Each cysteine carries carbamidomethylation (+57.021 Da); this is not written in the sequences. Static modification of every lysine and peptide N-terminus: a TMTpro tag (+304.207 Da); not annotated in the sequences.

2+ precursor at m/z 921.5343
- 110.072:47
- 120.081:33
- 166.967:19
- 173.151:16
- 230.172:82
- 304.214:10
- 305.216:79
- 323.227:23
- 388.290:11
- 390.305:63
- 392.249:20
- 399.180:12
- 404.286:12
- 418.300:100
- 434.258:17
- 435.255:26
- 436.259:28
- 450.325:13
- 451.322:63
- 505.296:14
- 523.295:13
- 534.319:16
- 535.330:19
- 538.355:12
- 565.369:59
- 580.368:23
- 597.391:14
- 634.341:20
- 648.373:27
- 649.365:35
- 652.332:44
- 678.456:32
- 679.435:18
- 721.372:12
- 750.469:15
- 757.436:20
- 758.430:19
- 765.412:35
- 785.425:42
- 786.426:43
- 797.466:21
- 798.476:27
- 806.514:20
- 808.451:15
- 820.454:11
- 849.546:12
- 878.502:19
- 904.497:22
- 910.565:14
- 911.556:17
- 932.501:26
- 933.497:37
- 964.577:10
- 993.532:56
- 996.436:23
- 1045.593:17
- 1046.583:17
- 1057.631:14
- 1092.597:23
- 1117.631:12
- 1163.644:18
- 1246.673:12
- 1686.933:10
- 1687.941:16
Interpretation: SMELIDVAVEK 99%
Modifications: only the fixed ones; Calculated mass: 1841.0465 Da; Mass error: +4.1 ppm; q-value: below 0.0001; Observed mass: 1841.054 Da; Order taken from the database: none
What each peak is: 451.322 [y_1], 580.368 [y_2], 679.435 [y_3], 750.469 [y_4], 849.546 [y_5], 964.577 [y_6], 392.249 [b_1], 523.295 [b_2], 652.332 [b_3], 765.412 [b_4], 878.502 [b_5], 993.532 [b_6], 1092.597 [b_7], 1163.644 [b_8], 305.216 [tag ion]
Probable second peptide in the scan: MVNHFIAEFK [z=2] - 535.330 [b_2], 786.426 [b_4], 798.476 [y_4], 911.556 [y_5], 933.497 [b_5], 1046.583 [b_6], 1246.673 [b_8]

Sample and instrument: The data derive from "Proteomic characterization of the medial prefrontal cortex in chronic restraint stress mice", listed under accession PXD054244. In terms of species, the sample is from Mus musculus. Experimental condition: material: medial prefrontal cortex. Proteolytic enzyme: trypsin. Run on Orbitrap Fusion Lumos.